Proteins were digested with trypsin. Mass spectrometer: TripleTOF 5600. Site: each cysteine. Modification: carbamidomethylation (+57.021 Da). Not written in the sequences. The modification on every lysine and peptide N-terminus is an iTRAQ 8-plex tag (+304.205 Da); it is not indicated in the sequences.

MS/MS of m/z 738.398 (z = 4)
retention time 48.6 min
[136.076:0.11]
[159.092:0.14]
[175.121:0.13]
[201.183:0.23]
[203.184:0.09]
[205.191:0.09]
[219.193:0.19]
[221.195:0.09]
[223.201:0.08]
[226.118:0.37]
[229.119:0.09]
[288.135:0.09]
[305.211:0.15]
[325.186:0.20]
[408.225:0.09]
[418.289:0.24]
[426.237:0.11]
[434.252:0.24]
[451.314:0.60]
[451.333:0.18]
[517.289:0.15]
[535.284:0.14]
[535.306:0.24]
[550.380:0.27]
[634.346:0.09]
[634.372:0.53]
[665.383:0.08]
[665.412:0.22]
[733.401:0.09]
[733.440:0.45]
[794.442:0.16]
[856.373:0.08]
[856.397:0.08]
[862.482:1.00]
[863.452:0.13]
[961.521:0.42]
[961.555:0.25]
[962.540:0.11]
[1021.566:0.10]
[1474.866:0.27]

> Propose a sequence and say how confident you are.
ETVVEVPQVTWEDIGGLEDVK
Reliability: 99%
Next best: none in contention

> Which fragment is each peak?
W immonium at 159.092; internal PQ at 226.118; internal VE at 229.119; internal TW at 288.135; tag ion at 305.211; internal VPQ at 325.186; b1 at 434.252; y1 at 451.314; b2-H2O at 517.289; b2 at 535.306; y2 at 550.380; b3 at 634.372; y3 at 665.412; b4 at 733.440; y4 at 794.442; b5 at 862.482; b6 at 961.555; y7 at 1021.566

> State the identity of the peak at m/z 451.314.
m/z 451.314 corresponds to y1, i.e. the last residue (K), charge 1+.

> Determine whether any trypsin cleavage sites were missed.
None.

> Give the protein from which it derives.
Transitional endoplasmic reticulum ATPase (VCP, A0ABI7XMA1), residues 466 to 486.

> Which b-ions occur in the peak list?
b1, b2, b3, b4, b5 and b6.